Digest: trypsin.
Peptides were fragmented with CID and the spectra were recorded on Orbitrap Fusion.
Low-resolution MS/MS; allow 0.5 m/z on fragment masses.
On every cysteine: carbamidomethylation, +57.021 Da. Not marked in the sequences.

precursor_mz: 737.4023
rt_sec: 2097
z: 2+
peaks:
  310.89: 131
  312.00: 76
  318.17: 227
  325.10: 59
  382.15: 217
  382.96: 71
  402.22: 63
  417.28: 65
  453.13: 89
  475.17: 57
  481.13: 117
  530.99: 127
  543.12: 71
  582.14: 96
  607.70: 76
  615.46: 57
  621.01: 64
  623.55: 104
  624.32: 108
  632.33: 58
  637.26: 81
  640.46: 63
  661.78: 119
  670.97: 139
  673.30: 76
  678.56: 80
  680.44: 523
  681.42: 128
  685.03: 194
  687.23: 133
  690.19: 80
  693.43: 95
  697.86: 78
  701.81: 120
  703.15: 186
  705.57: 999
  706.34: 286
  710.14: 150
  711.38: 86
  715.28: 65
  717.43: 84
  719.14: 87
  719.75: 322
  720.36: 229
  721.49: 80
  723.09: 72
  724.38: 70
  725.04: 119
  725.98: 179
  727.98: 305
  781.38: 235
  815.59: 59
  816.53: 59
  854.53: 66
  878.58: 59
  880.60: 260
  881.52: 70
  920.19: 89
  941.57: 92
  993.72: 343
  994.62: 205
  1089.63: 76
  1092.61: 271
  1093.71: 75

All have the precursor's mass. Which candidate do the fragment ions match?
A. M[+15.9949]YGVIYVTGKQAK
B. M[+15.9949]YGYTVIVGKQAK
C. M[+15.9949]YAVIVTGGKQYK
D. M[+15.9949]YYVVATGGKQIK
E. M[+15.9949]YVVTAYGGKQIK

Chosen: C (M[+15.9949]YAVIVTGGKQYK). Count the b and y ions that match: 4 for A, 4 for B, 11 for C, 4 for D and 4 for E.

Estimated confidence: near certain, 99%
Ion assignments:
310.89  b2+
382.15  b3+
382.96  b3+ 13C
453.13  a4+
481.13  b4+
623.55  y5+
680.44  y6+
681.42  y6+ 13C
693.43  b6+
727.98  precursor-H2O++
781.38  y7+
880.60  y8+
881.52  y8+ 13C
993.72  y9+
994.62  y9+ 13C
1092.61  y10+
1093.71  y10+ 13C